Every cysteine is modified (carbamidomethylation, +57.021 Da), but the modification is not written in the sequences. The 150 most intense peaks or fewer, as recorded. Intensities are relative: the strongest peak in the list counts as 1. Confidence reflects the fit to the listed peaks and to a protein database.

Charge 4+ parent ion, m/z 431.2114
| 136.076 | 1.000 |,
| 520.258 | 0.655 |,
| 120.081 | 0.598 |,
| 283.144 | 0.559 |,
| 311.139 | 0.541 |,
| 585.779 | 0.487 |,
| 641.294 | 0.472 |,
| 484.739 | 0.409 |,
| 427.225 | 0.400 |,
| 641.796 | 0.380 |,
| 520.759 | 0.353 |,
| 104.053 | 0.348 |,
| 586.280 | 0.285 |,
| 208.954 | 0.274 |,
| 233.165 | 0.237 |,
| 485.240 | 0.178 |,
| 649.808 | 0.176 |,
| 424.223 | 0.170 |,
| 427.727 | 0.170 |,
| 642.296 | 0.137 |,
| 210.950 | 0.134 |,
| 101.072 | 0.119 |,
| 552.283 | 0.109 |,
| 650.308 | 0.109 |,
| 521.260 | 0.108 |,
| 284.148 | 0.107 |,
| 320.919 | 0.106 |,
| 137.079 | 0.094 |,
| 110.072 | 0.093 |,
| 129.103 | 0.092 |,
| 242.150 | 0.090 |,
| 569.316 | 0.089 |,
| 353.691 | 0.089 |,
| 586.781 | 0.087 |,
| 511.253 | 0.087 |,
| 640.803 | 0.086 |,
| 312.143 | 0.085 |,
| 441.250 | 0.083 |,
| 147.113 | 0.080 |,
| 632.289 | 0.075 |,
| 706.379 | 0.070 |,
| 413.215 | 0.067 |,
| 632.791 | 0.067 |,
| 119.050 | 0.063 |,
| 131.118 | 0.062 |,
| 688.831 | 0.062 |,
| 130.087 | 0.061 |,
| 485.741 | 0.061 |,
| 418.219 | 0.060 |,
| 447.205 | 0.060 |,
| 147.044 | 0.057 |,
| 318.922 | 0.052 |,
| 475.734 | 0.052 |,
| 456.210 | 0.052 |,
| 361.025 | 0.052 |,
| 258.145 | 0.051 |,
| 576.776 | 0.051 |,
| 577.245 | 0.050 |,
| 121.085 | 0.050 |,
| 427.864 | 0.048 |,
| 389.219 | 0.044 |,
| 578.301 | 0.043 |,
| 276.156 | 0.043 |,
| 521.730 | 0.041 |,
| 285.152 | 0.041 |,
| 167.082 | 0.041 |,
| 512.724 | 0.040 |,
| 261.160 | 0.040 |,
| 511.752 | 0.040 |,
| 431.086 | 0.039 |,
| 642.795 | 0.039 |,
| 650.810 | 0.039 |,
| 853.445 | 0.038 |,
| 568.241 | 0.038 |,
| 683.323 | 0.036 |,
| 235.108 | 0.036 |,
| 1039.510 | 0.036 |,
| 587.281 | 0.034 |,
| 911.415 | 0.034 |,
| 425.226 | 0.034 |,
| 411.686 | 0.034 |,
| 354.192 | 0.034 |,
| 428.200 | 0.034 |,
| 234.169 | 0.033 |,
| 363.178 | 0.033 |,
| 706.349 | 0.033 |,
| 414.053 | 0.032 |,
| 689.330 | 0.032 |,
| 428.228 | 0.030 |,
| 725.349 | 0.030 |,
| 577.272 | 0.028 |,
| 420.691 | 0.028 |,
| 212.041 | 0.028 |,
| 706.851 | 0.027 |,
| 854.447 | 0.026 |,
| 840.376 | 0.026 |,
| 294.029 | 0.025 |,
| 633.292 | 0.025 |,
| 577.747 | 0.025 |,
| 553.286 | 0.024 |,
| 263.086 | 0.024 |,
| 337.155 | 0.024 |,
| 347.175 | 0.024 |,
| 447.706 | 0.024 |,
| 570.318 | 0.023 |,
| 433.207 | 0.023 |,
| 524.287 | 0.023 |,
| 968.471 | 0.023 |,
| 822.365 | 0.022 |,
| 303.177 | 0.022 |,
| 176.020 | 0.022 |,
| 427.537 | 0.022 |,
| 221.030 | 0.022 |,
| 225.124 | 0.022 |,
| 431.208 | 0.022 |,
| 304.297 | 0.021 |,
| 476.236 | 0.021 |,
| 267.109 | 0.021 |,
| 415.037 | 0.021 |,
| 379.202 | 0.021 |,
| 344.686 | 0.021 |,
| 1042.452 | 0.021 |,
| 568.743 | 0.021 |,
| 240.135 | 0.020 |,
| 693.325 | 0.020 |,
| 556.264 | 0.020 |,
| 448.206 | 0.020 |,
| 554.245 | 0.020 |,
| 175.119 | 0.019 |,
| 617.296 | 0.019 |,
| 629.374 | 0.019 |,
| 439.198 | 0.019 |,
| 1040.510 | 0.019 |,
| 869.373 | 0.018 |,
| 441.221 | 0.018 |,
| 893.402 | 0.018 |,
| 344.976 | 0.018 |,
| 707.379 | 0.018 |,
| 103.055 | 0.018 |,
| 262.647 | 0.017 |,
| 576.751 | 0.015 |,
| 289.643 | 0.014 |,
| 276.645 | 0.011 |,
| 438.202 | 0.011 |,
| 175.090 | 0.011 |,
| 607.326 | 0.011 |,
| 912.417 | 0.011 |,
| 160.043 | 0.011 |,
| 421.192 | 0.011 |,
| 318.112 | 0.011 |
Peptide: YFIQMADFHRHEK (confidence 99%)
PTMs: none; From protein: Zinc finger protein 620 (ZNF620, Q6ZNG0); Residues the ladder does not order: Y1-F2
Interpreted peaks: [(101.072, "immonium Q"), (104.053, "immonium M"), (110.072, "immonium H"), (120.081, "immonium F"), (121.085, "immonium F iso1"), (129.103, "y1-H2O"), (130.087, "y1-NH3"), (136.076, "immonium Y"), (137.079, "immonium Y iso1"), (147.113, "y1"), (233.165, "internal-FI-CO"), (234.169, "internal-FI-CO iso1"), (242.150, "internal-IQ"), (258.145, "y2-H2O"), (261.160, "internal-FI"), (267.109, "internal-HE"), (276.156, "y2"), (276.645, "y4-NH3(2+)"), (283.144, "a2"), (284.148, "a2 iso1"), (285.152, "a2 iso2"), (311.139, "b2"), (312.143, "b2 iso1"), (318.112, "internal-MAD"), (344.686, "y5-H2O(2+)"), (347.175, "y8(3+)"), (353.691, "y5(2+)"), (354.192, "y5(2+) iso1"), (389.219, "internal-FIQ"), (413.215, "y3"), (418.219, "y6-H2O(2+)"), (424.223, "b3"), (425.226, "b3 iso1"), (427.225, "y6(2+)"), (427.727, "y6(2+) iso1"), (428.228, "y6(2+) iso2"), (431.208, "prec(4+)"), (475.734, "y7-H2O(2+)"), (476.236, "y7-H2O(2+) iso1"), (484.739, "y7(2+)"), (485.240, "y7(2+) iso1"), (485.741, "y7(2+) iso2"), (511.253, "y8-H2O(2+)"), (511.752, "y8-H2O(2+) iso1"), (520.258, "y8(2+)"), (520.759, "y8(2+) iso1"), (521.260, "y8(2+) iso2"), (524.287, "a4"), (552.283, "b4"), (553.286, "b4 iso1"), (556.264, "internal-DFHR"), (569.316, "y4"), (570.318, "y4 iso1"), (576.776, "y9-H2O(2+)"), (577.272, "y9-H2O(2+) iso1"), (585.779, "y9(2+)"), (586.280, "y9(2+) iso1"), (586.781, "y9(2+) iso2"), (587.281, "y9(2+) iso3"), (640.803, "y10-H2O(2+)"), (641.294, "y10-NH3(2+)"), (641.796, "y10-NH3(2+) iso1"), (642.296, "y10-NH3(2+) iso2"), (642.795, "y10-NH3(2+) iso3"), (649.808, "y10(2+)"), (650.308, "y10(2+) iso1"), (650.810, "y10(2+) iso2"), (683.323, "b5"), (706.349, "y11(2+)"), (706.379, "y5"), (706.851, "y11(2+) iso1"), (707.379, "y5 iso1"), (853.445, "y6"), (854.447, "y6 iso1"), (968.471, "y7"), (1039.510, "y8"), (1040.510, "y8 iso1")]

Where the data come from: Derived from Homo sapiens. Conditions of this sample: strain: U2OS; material: cells; method: Q Exactive HF; fraction: F5. Protease for the digest: trypsin. Method used for fragmentation: HCD.